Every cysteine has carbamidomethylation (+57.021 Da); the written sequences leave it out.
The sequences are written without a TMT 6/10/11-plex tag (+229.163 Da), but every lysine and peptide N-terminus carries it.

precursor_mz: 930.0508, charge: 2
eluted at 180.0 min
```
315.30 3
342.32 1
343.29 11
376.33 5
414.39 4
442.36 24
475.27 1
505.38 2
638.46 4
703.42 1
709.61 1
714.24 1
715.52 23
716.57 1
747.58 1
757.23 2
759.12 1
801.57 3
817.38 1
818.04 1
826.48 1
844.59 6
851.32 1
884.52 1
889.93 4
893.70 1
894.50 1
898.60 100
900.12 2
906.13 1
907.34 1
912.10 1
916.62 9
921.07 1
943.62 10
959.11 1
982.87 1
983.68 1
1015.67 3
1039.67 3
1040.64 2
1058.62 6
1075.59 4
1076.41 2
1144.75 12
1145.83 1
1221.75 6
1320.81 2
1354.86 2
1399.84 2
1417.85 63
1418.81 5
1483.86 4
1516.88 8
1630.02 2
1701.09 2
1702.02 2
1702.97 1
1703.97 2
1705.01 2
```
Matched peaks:
376.33 → y1 +K
505.38 → y2 +E
715.52 → y4 +PL
844.59 → y5 +E
943.62 → y6 +V
1058.62 → y7 +D
1221.75 → y8 +Y
1417.85 → y10 +PV
1516.88 → y11 +V
343.29 → b1 +L
442.36 → b2 +V
638.46 → b4 +PV
801.57 → b5 +Y
916.62 → b6 +D
1015.67 → b7 +V
1144.75 → b8 +E
1354.86 → b10 +PL
1483.86 → b11 +E
898.60 → b6-H2O
315.30 → a1
414.39 → a2
716.57 → y4 isotope
1145.83 → b8 isotope
1418.81 → y10 isotope
Call: LVPVYDVEPLEK
Estimated probability: 0.99
Elemental formula: C82[13C]8H145N15[15N]2O24 | Intensity explained: 84% | Cleavages seen: 9 of 11 | Species: Homo sapiens | Measured neutral mass: 1858.087 Da

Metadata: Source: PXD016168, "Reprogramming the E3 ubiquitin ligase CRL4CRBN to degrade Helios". Sample source (organism): Homo sapiens. The sample: run type: fraction series; strain: Jurkat; material: cells; health: T-cell acute lymphoblastic leukemia cell line; time: 4 hours; tmt channels: vehicle (DMSO) x3, ALV1 1 µM, ALV2 1 µM; fraction: 24. Enzyme used for proteolysis: trypsin. Instrument: Orbitrap Fusion Lumos; fragmentation: CID. Low-resolution MS/MS; allow 0.5 m/z on fragment masses.